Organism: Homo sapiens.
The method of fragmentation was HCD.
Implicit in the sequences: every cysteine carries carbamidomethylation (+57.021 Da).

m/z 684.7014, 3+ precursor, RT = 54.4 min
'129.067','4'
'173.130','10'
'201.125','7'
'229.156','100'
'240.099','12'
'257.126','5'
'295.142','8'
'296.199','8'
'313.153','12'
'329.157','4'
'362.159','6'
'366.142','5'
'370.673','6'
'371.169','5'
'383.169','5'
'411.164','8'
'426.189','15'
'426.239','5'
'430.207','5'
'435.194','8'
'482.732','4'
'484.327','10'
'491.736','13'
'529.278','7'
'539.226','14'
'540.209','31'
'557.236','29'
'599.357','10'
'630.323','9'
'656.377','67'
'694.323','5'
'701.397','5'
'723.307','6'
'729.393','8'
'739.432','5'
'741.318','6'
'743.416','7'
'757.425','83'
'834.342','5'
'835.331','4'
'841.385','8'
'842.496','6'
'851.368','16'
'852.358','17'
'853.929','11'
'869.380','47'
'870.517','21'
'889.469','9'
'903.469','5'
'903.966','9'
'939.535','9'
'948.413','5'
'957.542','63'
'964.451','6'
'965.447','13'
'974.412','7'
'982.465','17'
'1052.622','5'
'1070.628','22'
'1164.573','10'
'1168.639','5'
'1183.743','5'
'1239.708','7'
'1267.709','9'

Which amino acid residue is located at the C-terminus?
It is leucine or isoleucine (L/I).

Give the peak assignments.
229.16: y2; 757.43: y7; 656.38: y6; 957.54: y9; 869.38: b8; 540.21: b5-NH3; 557.24: b5; 1070.63: y10; 870.52: y8; 852.36: b8-NH3; 982.47: b9; 851.37: b8-H2O; 539.23: b5-H2O; 965.45: b9-NH3; 240.10: b2-NH3; 313.15: PSQ internal; 853.93: b16-H2O^2+; 173.13: LS-CO internal; 484.33: y4; 1164.57: b11-H2O; 599.36: y5; 903.97: b17-NH3^2+; 939.54: y9-H2O; 295.14: PSQ-H2O internal; 841.39: a8; 411.16: b4-NH3; 201.13: LS internal; 723.31: b7-H2O; 741.32: b7; 964.45: b9-H2O; 257.13: b2; 903.47: b17-H2O^2+; 1052.62: y10-H2O; 430.21: TGDR internal; 426.24: PSQI internal; 739.43: y14-H2O^2+; 329.16: GDR internal

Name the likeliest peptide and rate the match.
QQGNEPSQILSLTGDRVPL
How sure: 0.99